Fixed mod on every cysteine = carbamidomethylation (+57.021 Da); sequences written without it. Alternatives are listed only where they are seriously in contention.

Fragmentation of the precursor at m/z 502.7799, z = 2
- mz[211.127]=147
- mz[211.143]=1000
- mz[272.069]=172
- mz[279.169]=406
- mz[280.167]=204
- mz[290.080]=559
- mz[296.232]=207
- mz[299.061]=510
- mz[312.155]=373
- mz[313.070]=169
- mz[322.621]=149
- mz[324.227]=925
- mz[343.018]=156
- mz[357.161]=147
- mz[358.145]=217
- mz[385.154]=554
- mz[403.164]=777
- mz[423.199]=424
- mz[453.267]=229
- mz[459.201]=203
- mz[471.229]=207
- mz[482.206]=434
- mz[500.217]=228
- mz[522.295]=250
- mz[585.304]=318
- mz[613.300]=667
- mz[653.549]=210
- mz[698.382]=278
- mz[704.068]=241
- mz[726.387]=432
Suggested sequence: ECLPLIIF
Est. probability: 0.98
Formula: C48H77N9O12S | Monoisotopic mass: 1003.5412 Da | Error: +4.0 ppm | Cleavages seen: 5 of 7 | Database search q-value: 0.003 | Measured neutral mass: 1003.545 Da | Specificity: one end was not made by the enzyme | Residues the ladder does not order: E1-C2, I7-F8
Fragment assignments: b2-H2O = 272.07; y2 = 279.17; b2 = 290.08; int. LPL = 324.23; b3-H2O = 385.15; b3 = 403.16; b4-H2O = 482.21; b4 = 500.22; a5 = 585.30; b5 = 613.30; b6 = 726.39

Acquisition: Biological source: Homo sapiens. Digest: trypsin. Instrument: Q Exactive; fragmentation: HCD.